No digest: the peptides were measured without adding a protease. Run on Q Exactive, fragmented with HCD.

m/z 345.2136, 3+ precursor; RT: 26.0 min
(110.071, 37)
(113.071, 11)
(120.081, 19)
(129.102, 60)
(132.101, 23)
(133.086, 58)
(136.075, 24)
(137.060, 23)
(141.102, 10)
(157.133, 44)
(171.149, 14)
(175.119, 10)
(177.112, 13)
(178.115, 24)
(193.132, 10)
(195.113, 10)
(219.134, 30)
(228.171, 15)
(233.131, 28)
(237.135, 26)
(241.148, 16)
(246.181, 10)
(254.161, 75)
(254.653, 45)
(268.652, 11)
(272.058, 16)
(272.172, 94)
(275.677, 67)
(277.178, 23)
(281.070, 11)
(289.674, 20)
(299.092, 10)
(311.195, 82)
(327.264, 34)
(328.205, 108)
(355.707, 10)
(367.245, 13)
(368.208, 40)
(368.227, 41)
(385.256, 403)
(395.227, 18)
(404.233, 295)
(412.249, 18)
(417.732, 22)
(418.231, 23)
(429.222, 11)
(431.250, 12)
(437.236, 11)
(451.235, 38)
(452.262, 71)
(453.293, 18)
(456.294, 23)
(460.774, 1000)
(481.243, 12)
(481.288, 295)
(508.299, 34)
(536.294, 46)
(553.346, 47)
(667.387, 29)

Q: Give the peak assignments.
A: 132.101 (y1); 175.119 (b3-H2O++); 193.132 (y3++); 241.148 (b4++); 254.161 (internal-PR); 277.178 (y5++); 289.674 (b5++); 367.245 (b3); 368.227 (y3-NH3); 385.256 (y3); 412.249 (y7++); 452.262 (y8-NH3++); 453.293 (a4); 456.294 (y4); 460.774 (y8++); 481.288 (b4); 536.294 (internal-PRNPA); 553.346 (y5); 667.387 (y6)

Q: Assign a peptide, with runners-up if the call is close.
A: IPRNPAPRL [almost certain]

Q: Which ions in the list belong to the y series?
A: y1, y3, y4, y5, y6, y7 and y8.

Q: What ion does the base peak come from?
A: m/z 460.774 is identified as y8++, representing the last 8 residues (PRNPAPRL), charge 2+.

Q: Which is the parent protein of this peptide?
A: TRAF2 and NCK-interacting protein kinase (TNIK, Q9UKE5), residues 245 to 253.

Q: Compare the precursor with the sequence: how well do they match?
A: Calculated m/z 345.2137 implies an error of -0.3 ppm.